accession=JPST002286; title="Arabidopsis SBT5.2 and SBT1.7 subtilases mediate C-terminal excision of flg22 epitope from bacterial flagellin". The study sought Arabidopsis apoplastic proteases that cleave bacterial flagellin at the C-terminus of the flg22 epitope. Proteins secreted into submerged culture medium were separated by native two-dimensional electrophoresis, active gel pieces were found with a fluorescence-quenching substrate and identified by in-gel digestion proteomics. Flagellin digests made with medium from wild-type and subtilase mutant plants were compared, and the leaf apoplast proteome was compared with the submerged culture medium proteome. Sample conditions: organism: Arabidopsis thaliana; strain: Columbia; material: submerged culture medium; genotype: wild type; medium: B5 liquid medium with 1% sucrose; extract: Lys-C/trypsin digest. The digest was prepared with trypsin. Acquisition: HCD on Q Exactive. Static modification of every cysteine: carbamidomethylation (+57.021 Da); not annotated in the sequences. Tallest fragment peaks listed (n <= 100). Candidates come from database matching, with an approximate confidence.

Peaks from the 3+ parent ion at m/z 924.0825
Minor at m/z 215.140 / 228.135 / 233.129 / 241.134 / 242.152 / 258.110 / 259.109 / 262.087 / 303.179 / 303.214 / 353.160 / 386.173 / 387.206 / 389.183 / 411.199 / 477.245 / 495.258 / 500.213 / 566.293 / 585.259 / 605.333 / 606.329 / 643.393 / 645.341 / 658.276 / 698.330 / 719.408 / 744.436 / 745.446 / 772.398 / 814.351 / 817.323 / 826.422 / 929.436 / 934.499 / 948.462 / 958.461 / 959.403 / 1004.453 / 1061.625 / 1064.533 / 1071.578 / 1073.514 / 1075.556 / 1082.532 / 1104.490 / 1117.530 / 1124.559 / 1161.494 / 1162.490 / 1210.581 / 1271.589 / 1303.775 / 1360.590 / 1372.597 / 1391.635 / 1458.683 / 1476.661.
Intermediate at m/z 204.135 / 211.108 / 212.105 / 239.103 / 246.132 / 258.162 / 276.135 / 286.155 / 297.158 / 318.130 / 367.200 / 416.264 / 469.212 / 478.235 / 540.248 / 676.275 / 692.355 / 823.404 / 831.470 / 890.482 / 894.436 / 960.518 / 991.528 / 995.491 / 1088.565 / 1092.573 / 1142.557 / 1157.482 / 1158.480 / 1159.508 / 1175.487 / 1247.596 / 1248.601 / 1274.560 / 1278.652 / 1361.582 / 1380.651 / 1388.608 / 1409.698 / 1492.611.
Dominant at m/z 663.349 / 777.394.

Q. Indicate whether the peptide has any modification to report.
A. No reportable modification.

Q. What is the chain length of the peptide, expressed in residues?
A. 23 residues long.

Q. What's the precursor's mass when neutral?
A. Computed: 2769.226 Da. Method: (m/z − 1.00728) × 3.

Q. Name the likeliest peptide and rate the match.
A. WVTCEPNSNSWMWTTLNPAQYGK
Match confidence: almost certain

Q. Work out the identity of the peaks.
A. y2 (204.14); a2 (258.16); b2 (286.16); int PAQ (297.16); y3 (367.20); b3 (387.21); int WTT (389.18); int NPAQ (411.20); y4-18 (477.25); y4-17 (478.24); y4 (495.26); int PNSNS (500.21); y5 (566.29); b5-18 (658.28); y6 (663.35); b5 (676.28); y7 (777.39); y8 (890.48); y9 (991.53); y10-17 (1075.56); y10 (1092.57); b10-18 (1157.48); b10-18 isotope (1158.48); b10 (1175.49); y11 (1278.65); b11 (1361.58); y12 (1409.70); b12 (1492.61)